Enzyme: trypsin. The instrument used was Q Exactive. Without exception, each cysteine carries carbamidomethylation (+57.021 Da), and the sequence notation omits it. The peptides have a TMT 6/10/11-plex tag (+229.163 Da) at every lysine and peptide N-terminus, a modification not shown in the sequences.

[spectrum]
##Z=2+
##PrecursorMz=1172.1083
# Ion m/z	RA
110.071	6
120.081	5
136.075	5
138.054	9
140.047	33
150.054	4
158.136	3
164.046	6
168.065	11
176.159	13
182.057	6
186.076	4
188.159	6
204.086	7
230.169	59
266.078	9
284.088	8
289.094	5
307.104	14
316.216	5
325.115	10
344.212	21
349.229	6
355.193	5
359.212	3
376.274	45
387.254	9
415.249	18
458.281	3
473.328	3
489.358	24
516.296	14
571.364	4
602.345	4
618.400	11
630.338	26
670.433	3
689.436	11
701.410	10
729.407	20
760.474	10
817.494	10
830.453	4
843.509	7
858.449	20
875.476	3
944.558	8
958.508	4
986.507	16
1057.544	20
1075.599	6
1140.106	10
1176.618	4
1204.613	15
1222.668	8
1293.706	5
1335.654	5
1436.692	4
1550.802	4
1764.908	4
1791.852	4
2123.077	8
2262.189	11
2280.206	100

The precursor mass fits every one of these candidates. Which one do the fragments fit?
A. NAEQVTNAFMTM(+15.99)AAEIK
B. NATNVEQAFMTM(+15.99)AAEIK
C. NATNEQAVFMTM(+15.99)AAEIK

B
Count the b and y ions that match: 12 for A, 16 for B and 13 for C.

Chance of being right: 98%
Assigned peaks:
ion	m/z
whole tag	230.169
y1	376.274
b4	630.338
y2	489.358
b1	344.212
b8	1057.544
b5	729.407
b6	858.449
b2	415.249
b7	986.507
b9	1204.613
b3	516.296
y3	618.400
y4	689.436
y5	760.474
precursor-CH4SO++	1140.106
a5	701.410
a2	387.254
y7-CH4SO	944.558
y9-CH4SO	1222.668
y6-CH4SO	843.509
y8-CH4SO	1075.599
y10-CH4SO	1293.706
b10	1335.654
Imm-F	120.081
a1	316.216
y12-CH4SO	1550.802
a9	1176.618
a4	602.345
b11	1436.692
a6	830.453
a7	958.508